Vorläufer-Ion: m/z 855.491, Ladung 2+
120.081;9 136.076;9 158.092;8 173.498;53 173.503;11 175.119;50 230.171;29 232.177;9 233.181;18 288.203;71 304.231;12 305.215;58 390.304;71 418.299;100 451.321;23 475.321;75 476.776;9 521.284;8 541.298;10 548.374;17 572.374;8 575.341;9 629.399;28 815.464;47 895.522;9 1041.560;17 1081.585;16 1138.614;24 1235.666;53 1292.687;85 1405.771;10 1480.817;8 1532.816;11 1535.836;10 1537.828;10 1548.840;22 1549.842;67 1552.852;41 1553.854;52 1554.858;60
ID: [TMTpro]-LGPPPEGELVELR, 0.99
Modifications: a TMTpro tag on the N-terminus; Elemental formula: C71[13C]7H129N17[15N]2O23; Calculated mass: 1708.9684 Da; Intensity explained: 59%; Backbone bonds with an ion: 8 of 12
Annotated peaks: y1-NH3 (158.092), y1 (175.119), y2 (288.203), whole tag (305.215), a1 (390.304), b1 (418.299), b2 (475.321), y9++ (521.284), b3 (572.374), y5 (629.399), y7 (815.464), b6 (895.522), y9 (1041.560), b8 (1081.585), y10 (1138.614), y11 (1235.666), y12 (1292.687)

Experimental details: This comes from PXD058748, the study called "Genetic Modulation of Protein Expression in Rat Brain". Sample from Rattus norvegicus. Experimental condition: material: whole brain. Protease: trypsin. Spectra were recorded on Orbitrap Fusion using HCD fragmentation.